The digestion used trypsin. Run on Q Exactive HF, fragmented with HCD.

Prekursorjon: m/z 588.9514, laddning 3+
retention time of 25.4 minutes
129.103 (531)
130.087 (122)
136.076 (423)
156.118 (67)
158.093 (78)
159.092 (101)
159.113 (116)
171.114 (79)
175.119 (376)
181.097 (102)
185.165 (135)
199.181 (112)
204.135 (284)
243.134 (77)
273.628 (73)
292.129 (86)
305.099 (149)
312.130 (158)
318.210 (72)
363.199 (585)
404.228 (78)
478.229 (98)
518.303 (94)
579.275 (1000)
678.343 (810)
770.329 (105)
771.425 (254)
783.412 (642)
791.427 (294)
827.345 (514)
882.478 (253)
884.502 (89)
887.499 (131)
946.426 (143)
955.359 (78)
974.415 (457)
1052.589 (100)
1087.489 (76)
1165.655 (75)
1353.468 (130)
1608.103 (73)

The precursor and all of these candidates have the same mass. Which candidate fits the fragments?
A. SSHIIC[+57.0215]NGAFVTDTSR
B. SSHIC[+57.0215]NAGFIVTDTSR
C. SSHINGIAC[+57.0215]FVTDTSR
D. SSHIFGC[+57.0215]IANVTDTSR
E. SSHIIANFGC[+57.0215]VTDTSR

Answer: B (SSHIC[+57.0215]NAGFIVTDTSR).

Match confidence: 99%
Matched peaks: y5 = 579.28; y6 = 678.34; y3 = 363.20; b8 = 827.35; b9 = 974.42; y1 = 175.12; y7 = 791.43; b3 = 312.13; a9 = 946.43; b7 = 770.33; y4 = 478.23; y1-NH3 = 158.09; b10 = 1087.49
Further peaks fit a co-eluting peptide: KTEIEIGIVGGPRPDGK (3+, m/z 589.33): y2 = 204.14; b7 = 771.43; y8 = 783.41; y9 = 882.48; y11 = 1052.59